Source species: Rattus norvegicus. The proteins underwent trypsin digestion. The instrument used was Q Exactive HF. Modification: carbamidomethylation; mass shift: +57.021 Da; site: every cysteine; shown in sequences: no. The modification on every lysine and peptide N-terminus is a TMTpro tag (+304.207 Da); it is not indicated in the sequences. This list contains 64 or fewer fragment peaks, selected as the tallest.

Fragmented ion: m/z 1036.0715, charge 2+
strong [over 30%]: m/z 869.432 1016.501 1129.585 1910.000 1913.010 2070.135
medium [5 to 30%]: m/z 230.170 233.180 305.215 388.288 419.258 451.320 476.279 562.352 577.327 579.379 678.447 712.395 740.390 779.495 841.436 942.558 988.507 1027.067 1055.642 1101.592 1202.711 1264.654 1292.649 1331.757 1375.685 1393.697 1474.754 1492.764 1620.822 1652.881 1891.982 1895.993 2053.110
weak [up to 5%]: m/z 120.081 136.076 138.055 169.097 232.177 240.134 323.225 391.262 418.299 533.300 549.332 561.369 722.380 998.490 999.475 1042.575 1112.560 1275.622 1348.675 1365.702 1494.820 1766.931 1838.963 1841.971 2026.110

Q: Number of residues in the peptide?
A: 12 residues.

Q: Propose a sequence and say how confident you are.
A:
1. NGTYEFLYTVQK (confidence 99%)

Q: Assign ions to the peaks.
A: 1016.501 b_6, 1129.585 b_7, 869.432 b_5, 451.320 y_1, 779.495 y_4, 579.379 y_2, 1292.649 b_8, 942.558 y_5, 678.447 y_3, 1393.697 b_9, 1375.685 b_9-H2O, 740.390 b_4, 1055.642 y_6, 419.258 b_1, 577.327 b_3, 305.215 tag ion, 1474.754 b_10-H2O, 1202.711 y_7, 988.507 a_6, 1027.067 precursor-H2O^2+, 1101.592 a_7, 1620.822 b_11, 1492.764 b_10, 1264.654 a_8, 712.395 a_4, 562.352 y_2-NH3, 1331.757 y_8, 476.279 b_2, 841.436 a_5, 1652.881 y_11, 549.332 a_3, 1494.820 y_9, 120.081 immonium F, 1112.560 b_7-NH3, 999.475 b_6-NH3, 136.076 immonium Y, 561.369 y_2-H2O, 391.262 a_1, 1275.622 b_8-NH3, 1365.702 a_9, 722.380 b_4-H2O, 998.490 b_6-H2O

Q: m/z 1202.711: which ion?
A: At m/z 1202.711: y_7, corresponding to the last 7 residues (FLYTVQK), charge 1+.

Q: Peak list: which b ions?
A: b1, b2, b3, b4, b5, b6, b7, b8, b9, b10 and b11.

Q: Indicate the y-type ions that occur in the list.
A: y1, y2, y3, y4, y5, y6, y7, y8, y9 and y11.